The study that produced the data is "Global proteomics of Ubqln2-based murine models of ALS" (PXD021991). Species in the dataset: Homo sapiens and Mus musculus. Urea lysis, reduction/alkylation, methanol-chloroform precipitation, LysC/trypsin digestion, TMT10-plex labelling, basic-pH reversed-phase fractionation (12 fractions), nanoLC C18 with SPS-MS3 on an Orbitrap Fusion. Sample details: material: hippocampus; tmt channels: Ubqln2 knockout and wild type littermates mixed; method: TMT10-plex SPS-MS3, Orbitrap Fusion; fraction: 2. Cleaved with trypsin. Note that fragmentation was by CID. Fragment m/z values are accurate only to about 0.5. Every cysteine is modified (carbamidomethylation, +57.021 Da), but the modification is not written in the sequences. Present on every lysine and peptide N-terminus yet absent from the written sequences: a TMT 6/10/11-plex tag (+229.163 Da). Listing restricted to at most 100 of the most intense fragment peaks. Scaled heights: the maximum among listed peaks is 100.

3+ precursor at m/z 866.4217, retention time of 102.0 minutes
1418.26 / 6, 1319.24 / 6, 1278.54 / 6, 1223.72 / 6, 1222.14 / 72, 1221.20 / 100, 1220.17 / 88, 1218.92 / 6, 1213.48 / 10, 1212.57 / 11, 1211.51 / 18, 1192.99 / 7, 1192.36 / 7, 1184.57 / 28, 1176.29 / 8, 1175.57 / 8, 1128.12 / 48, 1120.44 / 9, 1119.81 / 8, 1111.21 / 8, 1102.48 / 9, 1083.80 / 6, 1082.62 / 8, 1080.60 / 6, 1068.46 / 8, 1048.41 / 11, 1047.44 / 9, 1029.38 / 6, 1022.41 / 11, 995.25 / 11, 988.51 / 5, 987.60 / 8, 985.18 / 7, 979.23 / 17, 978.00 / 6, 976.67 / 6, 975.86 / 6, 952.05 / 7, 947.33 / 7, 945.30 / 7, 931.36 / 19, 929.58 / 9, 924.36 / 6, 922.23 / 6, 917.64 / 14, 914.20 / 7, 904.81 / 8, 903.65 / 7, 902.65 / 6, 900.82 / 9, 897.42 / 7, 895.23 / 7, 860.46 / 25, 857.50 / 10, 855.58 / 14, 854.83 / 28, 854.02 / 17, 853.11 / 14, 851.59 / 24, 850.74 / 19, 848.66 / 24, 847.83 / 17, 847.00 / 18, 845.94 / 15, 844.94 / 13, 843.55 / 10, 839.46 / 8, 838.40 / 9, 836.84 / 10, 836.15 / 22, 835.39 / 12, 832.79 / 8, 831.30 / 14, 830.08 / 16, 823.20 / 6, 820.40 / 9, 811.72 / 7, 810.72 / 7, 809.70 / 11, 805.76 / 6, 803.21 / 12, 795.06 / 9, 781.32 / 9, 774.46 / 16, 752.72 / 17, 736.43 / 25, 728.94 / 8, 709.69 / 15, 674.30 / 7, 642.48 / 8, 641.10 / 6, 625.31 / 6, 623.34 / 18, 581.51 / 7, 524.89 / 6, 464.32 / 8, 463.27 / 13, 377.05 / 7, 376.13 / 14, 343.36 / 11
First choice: LCGSGFQSIVSGCQEICSK plus a sodium ion in place of a proton (+21.982 Da), site not determined (good)
Protein: 3-ketoacyl-CoA thiolase, mitochondrial (Acaa2, Q8BWT1)
Protein positions: 91-109
Neutral mass: 2596.243 Da
Assignments: b1 = 343.36 | y1 = 376.13 | y2 = 463.27 | y3 = 623.34 | y10^2 = 709.69 | y4 = 736.43 | b14-18^2 = 847.00 | b6 = 851.59 | precursor-18^3 = 860.46 | b15^2 = 931.36 | y17^2 or b8-18 = 1048.41 | b17^2 = 1068.46 | y18^2 = 1128.12 | y7 = 1175.57 | b10 = 1278.54